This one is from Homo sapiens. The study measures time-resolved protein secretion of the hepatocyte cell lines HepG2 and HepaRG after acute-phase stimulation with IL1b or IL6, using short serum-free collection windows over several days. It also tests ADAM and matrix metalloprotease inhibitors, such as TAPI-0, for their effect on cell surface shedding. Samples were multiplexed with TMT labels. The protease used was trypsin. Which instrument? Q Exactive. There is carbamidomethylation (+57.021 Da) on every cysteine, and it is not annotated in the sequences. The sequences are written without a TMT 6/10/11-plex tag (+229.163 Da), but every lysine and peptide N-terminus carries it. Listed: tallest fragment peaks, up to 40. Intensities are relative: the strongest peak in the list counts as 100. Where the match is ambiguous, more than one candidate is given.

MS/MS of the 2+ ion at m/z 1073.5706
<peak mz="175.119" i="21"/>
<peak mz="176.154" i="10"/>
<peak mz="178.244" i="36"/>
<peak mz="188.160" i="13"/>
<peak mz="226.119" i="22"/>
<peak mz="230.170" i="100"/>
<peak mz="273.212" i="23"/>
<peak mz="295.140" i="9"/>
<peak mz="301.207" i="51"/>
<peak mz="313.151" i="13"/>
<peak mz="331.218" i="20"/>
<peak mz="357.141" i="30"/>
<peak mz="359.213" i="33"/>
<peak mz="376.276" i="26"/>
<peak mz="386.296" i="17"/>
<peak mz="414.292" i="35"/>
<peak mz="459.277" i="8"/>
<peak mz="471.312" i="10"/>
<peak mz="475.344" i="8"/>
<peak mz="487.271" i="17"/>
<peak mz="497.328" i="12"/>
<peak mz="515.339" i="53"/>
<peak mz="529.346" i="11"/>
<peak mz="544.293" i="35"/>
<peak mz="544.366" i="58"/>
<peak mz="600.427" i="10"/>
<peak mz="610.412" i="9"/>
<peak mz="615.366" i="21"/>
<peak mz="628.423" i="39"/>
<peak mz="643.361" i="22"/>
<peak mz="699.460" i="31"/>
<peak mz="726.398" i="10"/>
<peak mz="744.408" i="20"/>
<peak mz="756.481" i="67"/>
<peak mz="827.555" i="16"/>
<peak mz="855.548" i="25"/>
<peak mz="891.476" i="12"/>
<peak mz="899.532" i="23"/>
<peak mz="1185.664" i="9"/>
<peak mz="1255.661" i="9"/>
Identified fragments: 175.119 is y1, 529.346 is y4, 899.532 is y7, 1255.661 is y11, 359.213 is b1, 487.271 is b2, 544.293 is b3, 643.361 is b4, 744.408 is b5, 891.476 is b6, 726.398 is b5-H2O, 331.218 is a1, 459.277 is a2, 615.366 is a4, 357.141 is internal-PSGD, 230.170 is cleaved tag
Candidates: {"EQGVTFPSGDIQEQLIR": 0.99}
Chemical formula: C91[13C]4H153N24[15N]O31 | Monoisotopic mass: 2145.1269 Da | Mass error: -0.1 ppm | Matched intensity: 39% | Backbone bonds with an ion: 9 of 16 | Protein match: Fatty acid synthase (FASN, P49327) | Location: 258-274 | Protein's organism: Homo sapiens | Order not shown by the fragments: P7-D10, I11-E13, Q14-I16